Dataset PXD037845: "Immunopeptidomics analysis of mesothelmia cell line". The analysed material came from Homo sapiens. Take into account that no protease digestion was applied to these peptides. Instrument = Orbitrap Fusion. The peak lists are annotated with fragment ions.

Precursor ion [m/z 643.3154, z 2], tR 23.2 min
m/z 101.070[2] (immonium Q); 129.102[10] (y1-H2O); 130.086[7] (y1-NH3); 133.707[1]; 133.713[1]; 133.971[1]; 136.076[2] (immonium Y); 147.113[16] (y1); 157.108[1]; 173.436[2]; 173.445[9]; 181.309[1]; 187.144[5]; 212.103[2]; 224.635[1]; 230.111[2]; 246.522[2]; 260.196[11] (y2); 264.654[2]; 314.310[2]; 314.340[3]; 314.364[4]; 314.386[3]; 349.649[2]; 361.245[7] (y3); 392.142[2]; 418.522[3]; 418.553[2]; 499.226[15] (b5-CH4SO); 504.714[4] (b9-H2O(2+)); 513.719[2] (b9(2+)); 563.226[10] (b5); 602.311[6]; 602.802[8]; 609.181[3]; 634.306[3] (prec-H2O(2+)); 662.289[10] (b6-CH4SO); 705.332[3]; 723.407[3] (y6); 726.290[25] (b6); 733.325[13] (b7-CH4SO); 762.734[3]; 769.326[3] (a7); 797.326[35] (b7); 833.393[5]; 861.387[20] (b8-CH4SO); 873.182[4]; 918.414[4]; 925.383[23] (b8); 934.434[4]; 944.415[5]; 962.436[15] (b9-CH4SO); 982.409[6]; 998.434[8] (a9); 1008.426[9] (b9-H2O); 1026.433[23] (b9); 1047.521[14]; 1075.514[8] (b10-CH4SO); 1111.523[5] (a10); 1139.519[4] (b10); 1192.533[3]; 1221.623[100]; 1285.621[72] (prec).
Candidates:
1) RSM(+15.99)GDYAQTLK (0.99)
Modifications: oxidation on M3
Error: +2.3 ppm
Share of listed intensity explained: 62%
Cleavages seen: 6 of 10
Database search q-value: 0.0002
Organism: Homo sapiens
Residues the ladder does not order: R1-D5